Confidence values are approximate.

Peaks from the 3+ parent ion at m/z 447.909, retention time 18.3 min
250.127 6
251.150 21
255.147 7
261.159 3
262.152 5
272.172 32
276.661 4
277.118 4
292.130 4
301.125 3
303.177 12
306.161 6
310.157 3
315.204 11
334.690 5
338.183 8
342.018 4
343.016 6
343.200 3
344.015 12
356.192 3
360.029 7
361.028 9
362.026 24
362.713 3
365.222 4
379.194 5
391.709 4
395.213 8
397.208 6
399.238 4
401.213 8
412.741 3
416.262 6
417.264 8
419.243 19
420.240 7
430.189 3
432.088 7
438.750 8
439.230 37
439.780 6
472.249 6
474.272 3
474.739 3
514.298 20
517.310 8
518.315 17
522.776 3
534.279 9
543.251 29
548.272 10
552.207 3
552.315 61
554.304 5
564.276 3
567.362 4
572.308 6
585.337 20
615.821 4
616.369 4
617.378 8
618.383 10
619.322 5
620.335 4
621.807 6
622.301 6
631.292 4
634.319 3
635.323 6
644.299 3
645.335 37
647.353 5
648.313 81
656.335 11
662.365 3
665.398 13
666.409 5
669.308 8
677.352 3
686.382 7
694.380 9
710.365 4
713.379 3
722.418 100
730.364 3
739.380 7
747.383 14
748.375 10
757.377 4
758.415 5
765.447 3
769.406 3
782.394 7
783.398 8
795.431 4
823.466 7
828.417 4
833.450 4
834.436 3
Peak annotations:
y2	272.172
y3	401.213
y4	514.298
y5	585.337
y6	686.382
b5	543.251
b6	656.335
b7	757.377
b7 2+	379.194
b8	828.417
y2-NH3	255.147
y6-H2O 2+	334.690
b7-H2O	739.380
Call: VRDGDLTALEPR
Confidence in the match: high, 99%
Other contenders: none in contention
Formula: C56H96N18O20
Calculated monoisotopic mass: 1340.7048 Da
Intensity explained: 16%
Backbone bonds with an ion: 6 of 11
Observed mass: 1340.705 Da

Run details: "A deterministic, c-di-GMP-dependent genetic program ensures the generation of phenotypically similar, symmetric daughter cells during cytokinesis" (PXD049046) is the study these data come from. Species sampled: Myxococcus xanthus. The digest was prepared with trypsin. The instrument in this experiment was Orbitrap Exploris 480; ions were fragmented by HCD.